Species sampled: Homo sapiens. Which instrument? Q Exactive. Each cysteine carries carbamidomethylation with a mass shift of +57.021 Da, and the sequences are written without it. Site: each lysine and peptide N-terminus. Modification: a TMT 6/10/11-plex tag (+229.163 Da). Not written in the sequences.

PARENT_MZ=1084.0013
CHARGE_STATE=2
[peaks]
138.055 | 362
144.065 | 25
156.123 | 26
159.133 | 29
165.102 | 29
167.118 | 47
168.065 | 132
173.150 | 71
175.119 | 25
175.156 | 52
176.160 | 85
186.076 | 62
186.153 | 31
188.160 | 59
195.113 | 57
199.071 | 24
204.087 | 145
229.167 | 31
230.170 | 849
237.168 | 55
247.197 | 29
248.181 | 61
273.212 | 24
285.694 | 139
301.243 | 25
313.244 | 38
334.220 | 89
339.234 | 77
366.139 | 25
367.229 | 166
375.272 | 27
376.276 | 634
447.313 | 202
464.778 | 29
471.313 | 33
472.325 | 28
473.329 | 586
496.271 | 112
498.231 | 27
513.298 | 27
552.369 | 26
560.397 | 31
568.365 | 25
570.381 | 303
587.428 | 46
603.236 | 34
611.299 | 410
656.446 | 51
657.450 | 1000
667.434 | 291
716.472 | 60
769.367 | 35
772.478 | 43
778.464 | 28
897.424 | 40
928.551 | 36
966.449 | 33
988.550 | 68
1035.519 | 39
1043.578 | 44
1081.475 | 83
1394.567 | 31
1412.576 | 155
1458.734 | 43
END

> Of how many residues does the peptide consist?
Its length is 15 residues.

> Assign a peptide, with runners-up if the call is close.
HEDGTQS(+79.97)DSEDPLAK
Probability: 98%

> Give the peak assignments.
whole tag = 230.170, a1 = 339.234, b1 = 367.229, y1 = 376.276, y2 = 447.313, b2 = 496.271, y3 = 560.397, b3 = 611.299, y4 = 657.450, b5 = 769.367, y5 = 772.478, b6 = 897.424, b7-H3PO4 = 966.449, y7 = 988.550, b8-H3PO4 = 1081.475, b11-H3PO4 = 1412.576, y12-H3PO4 = 1458.734

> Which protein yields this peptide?
Centrosomal protein of 170 kDa protein B (CEP170B, Q9Y4F5), residues 354 to 368.

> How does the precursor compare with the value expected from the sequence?
Referenced to the computed m/z of 1084.0015, the error is -0.1 ppm.

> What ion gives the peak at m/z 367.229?
m/z 367.229 is b1: the first residue (H), charge 1+.